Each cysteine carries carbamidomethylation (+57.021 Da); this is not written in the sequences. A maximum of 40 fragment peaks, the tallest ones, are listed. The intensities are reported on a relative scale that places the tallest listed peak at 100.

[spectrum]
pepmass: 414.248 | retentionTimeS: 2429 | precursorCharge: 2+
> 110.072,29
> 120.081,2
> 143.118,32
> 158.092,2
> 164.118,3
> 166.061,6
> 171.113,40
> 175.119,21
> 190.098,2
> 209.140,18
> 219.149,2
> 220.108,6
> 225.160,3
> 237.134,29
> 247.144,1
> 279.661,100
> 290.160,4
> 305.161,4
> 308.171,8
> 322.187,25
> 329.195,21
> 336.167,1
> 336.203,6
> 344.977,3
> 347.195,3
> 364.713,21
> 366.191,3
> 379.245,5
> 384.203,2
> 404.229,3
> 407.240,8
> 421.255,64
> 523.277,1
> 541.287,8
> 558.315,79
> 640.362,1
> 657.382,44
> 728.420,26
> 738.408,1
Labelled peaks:
175.119,y1
322.187,y2
421.255,y3
558.315,y4
279.661,y4++
657.382,y5
329.195,y5++
728.420,y6
364.713,y6++
171.113,b2
407.240,b4
158.092,y1-NH3
305.161,y2-NH3
404.229,y3-NH3
541.287,y4-NH3
640.362,y5-NH3
143.118,a2
379.245,a4
209.140,int. VH-CO
219.149,int. VF-CO
237.134,int. VH
247.144,int. VF
308.171,int. AVH
336.203,int. VHV
384.203,int. HVF
110.072,immonium H
120.081,immonium F
Putative peptide: VAVHVFR
Chance of being right: 0.99
Mods: none
Molecular formula: C39H62N12O8
Monoisotopic mass: 826.4814 Da
Backbone bonds with an ion: 6 of 6
Species: Homo sapiens

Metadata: organism=Homo sapiens. How were the ions fragmented? By HCD.